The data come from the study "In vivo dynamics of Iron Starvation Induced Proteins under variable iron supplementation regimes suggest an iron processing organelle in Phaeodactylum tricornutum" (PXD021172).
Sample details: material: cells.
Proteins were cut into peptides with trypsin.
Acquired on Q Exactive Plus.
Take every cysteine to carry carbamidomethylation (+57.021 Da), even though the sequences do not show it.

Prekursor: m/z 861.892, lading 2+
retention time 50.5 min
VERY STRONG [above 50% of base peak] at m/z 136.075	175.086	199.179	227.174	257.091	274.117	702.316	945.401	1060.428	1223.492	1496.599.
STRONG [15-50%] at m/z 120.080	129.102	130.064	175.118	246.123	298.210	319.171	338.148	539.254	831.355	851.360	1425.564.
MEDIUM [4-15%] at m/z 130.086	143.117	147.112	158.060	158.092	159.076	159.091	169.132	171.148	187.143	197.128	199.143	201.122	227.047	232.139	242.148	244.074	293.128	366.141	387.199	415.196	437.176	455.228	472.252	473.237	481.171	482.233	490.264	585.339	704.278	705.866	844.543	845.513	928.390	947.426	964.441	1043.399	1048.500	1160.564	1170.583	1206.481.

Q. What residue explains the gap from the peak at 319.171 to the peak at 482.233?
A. The spacing of 163.062 matches tyrosine (Y), whose residue mass is 163.063.

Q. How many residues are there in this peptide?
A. The peptide is 14 residues long.

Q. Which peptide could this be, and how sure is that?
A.
1. LIAW[Oxidation]YDNEYGYSGR (prob. 90%)

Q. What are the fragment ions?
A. 136.075 (imm Y) | 158.092 (y1-NH3) | 159.091 (imm W) | 175.118 (y1) | 199.179 (a2) | 227.174 (b2) | 232.139 (y2) | 246.123 (int AW[Oxidation]-CO) | 274.117 (int AW[Oxidation]) | 298.210 (b3) | 319.171 (y3) | 338.148 (int W[Oxidation]Y-CO) | 366.141 (int W[Oxidation]Y) | 387.199 (int IAW[Oxidation]) | 437.176 (int AW[Oxidation]Y) | 481.171 (int W[Oxidation]YD) | 482.233 (y4) | 539.254 (y5) | 702.316 (y6) | 704.278 (y11-H2O++) | 831.355 (y7) | 945.401 (y8) | 1043.399 (y9-NH3) | 1060.428 (y9) | 1223.492 (y10) | 1425.564 (y11) | 1496.599 (y12)

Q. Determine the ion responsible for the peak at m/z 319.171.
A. At m/z 319.171: y3, corresponding to the last 3 residues (SGR), charge 1+.

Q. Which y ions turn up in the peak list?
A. y1, y2, y3, y4, y5, y6, y7, y8, y9, y10, y11 and y12.

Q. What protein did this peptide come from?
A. Glyceraldehyde-3-phosphate dehydrogenase (GapC1, Q9M7R4), residues 349 to 362.

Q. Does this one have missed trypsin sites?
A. None.